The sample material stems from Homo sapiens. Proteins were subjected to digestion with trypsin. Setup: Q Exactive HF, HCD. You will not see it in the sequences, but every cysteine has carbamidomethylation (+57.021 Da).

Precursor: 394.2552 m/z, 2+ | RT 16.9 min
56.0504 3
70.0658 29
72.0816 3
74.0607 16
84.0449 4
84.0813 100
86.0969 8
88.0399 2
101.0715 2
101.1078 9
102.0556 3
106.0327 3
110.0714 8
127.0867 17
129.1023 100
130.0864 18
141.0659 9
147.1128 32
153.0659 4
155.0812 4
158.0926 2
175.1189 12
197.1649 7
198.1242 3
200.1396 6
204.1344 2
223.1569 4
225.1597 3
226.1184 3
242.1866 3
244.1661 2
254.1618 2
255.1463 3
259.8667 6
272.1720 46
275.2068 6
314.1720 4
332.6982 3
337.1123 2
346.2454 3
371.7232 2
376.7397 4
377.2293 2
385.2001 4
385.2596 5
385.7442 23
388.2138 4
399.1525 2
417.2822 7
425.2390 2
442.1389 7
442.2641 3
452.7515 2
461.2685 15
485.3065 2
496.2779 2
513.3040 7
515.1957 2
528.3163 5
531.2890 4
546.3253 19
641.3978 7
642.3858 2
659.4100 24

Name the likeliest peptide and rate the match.
KLEAAKK
Posterior probability: 99%

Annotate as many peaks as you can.
  84.0449 immonium E-H2O
  84.0813 immonium K-NH3
  86.0969 immonium L/I
  101.1078 a1
  102.0556 immonium E
  129.1023 y1-H2O
  130.0864 y1-NH3
  147.1128 y1
  225.1597 b2-NH3
  242.1866 b2
  275.2068 y2
  314.1720 int LEA
  346.2454 y3
  385.7442 precursor-NH3 2+
  417.2822 y4
  425.2390 b4-NH3
  442.2641 b4
  485.3065 a5
  496.2779 b5-NH3
  513.3040 b5
  528.3163 y5-H2O
  546.3253 y5
  641.3978 b6
  642.3858 y6-NH3
  659.4100 y6

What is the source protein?
YEATS domain-containing protein 4 (YEATS4, O95619), residues 182 to 188; the same sequence is also encoded elsewhere (other genes: 1).

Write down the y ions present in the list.
y1, y2, y3, y4, y5 and y6.

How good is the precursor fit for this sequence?
That is an error of -0.6 ppm, since the calculated m/z is 394.2554.